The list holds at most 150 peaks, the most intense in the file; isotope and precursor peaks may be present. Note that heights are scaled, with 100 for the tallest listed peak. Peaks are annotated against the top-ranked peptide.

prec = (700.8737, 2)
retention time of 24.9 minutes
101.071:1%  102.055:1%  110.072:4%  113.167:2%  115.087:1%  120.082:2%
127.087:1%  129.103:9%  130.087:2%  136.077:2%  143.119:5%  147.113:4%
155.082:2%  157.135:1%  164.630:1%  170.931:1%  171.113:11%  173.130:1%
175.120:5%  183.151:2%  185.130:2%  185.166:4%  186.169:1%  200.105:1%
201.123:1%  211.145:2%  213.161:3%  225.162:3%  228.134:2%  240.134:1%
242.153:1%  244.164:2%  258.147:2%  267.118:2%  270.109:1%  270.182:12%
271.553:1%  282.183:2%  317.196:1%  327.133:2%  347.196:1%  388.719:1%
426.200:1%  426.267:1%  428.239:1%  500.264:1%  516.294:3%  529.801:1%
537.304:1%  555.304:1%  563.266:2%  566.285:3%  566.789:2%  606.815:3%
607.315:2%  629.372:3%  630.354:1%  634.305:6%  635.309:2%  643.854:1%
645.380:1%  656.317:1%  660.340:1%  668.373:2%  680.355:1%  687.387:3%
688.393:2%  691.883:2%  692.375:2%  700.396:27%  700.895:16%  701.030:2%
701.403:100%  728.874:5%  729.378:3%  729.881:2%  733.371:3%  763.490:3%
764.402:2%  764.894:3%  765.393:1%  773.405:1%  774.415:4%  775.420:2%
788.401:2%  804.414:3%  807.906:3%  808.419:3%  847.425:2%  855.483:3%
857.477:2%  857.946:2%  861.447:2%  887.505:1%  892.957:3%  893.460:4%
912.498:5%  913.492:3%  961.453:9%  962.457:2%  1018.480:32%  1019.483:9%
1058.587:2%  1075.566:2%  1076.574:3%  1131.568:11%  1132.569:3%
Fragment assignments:
175.120 y1 +R
317.196 y3 +AA
563.266 y5 +MD
634.305 y6 +A
733.371 y7 +V
847.425 y8 +N
961.453 y10 +GG
1018.480 y11 +G
1131.568 y12 +L
566.285 y12(2+)
171.113 b2 +VA
270.182 b3 +V
668.373 b8
606.815 y13-H2O(2+)
143.119 a2
185.166 int(VL-CO)
213.161 int(VL)
228.134 int(LGG)
186.169 int(VL-CO) isotope
566.789 y12(2+) isotope
607.315 y13-H2O(2+) isotope
635.309 y6 isotope
962.457 y10 isotope
1019.483 y11 isotope
1132.569 y12 isotope
Top candidate: VAVLGGGNVAMDAAR 50%; or VAVIGGGNVAMDAAR 50%

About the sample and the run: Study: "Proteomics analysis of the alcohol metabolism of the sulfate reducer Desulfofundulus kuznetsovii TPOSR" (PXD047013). Taxonomy: Desulfofundulus sp. TPOSR. Sample conditions: strain: TPOSR (DSM 110707); genome: GCF_011393055.1; material: cells; treatment: lactate (20 mM) as electron donor; time: mid-exponential phase. The protein sample was treated with trypsin for digestion. MS instrument: Orbitrap Exploris 480 | fragmentation: HCD.